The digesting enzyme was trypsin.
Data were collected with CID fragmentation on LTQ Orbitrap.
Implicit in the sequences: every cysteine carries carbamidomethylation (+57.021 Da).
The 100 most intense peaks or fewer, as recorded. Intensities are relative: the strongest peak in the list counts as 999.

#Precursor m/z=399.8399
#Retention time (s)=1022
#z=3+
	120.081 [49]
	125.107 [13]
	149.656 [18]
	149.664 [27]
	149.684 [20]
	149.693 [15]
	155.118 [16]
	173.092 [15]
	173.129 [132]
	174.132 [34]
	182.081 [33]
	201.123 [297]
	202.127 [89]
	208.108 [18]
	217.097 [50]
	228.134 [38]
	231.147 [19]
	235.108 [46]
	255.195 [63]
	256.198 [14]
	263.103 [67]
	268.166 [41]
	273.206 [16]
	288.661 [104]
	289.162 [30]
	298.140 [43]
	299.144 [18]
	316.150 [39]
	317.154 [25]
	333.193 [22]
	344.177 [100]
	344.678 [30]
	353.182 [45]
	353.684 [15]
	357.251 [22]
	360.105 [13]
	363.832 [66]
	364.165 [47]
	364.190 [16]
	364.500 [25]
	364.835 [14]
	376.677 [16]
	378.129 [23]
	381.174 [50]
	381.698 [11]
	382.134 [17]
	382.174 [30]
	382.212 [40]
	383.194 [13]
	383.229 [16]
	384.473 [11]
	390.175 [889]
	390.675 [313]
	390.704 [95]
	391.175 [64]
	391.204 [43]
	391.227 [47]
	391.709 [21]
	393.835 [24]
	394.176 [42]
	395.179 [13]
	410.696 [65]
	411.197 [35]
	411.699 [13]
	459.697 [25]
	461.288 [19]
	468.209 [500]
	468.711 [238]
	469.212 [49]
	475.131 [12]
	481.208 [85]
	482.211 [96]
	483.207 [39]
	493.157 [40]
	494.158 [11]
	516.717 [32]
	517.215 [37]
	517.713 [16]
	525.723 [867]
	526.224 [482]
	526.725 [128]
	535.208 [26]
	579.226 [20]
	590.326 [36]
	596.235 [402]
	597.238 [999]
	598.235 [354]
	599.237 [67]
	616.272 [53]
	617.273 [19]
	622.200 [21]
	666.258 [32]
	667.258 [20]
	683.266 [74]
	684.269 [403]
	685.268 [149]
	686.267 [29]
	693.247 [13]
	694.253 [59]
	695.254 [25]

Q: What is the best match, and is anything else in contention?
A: FDDDEDKWK [0.99]

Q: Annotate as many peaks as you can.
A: 525.723 = y8++, 468.209 = y7++, 526.224 = y8++ isotope, 468.711 = y7++ isotope, 526.725 = y8++ 2nd isotope, 288.661 = y4++, 344.177 = y5-H2O++, 263.103 = b2+, 410.696 = y6++, 469.212 = y7++ 2nd isotope, 120.081 = imm F, 235.108 = a2+, 353.182 = y5++, 493.157 = b4+, 517.215 = y8-H2O++ isotope, 411.197 = y6++ isotope, 516.717 = y8-H2O++, 344.678 = y5-H2O++ isotope, 289.162 = y4++ isotope, 459.697 = y7-NH3++, 393.835 = parent-H2O+++, 378.129 = b3+, 333.193 = y2+, 622.200 = b5+, 231.147 = y3++, 461.288 = y3+, 517.713 = y8-H2O++ 2nd isotope, 353.684 = y5++ isotope, 411.699 = y6++ 2nd isotope, 360.105 = int DDE, 475.131 = int DDDE, 494.158 = b4+ isotope

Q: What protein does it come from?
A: Putative phosphoesterase SAV1015 (SAV1015, Q99V77), residues 153 to 161.

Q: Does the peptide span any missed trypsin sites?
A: 1, C-terminal to K7.